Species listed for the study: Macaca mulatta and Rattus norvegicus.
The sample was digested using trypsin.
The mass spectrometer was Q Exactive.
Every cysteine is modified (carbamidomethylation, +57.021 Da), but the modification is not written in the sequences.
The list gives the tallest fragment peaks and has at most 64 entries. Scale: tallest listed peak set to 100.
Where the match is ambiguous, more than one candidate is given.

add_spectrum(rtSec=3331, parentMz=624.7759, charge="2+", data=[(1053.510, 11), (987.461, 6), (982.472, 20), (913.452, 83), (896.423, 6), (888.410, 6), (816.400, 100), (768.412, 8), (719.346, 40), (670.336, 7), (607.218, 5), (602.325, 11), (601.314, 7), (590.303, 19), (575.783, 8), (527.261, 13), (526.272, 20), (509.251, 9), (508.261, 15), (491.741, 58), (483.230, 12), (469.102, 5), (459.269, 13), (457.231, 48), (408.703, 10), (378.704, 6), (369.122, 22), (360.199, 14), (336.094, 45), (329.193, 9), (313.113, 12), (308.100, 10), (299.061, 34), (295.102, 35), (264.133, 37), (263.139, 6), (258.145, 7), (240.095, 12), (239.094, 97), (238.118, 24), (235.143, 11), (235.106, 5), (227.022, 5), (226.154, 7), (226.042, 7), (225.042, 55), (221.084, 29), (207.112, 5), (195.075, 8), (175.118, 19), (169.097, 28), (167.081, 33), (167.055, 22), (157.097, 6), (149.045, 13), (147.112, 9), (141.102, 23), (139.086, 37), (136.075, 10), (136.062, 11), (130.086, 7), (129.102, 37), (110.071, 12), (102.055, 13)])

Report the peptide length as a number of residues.
Residues: 11.

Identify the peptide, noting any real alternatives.
PAS(+79.97)PPEMVGQR
Probability correct: 0.99
Could also be: nothing close

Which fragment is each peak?
y7 816.400 | y8 913.452 | y9-98^2+ 491.741 | y8^2+ 457.231 | b3 336.094 | y6 719.346 | internal VG-28 129.102 | b2 169.097 | b3-98 238.118 | a2 141.102 | y9-98 982.472 | y5 590.303 | y1 175.118 | y3 360.199 | y10-98^2+ 527.261 | y4 459.269 | imm. E 102.055 | y10-98 1053.510 | y7^2+ 408.703 | a3 308.100 | p-98^2+ 575.783 | y8-17 896.423 | internal VG 157.097

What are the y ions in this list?
y1, y3, y4, y5, y6, y7 and y8.

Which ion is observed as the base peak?
That's y7 at m/z 816.400, in other words the last 7 residues (PEMVGQR), charge 1+.

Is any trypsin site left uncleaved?
No missed cleavages.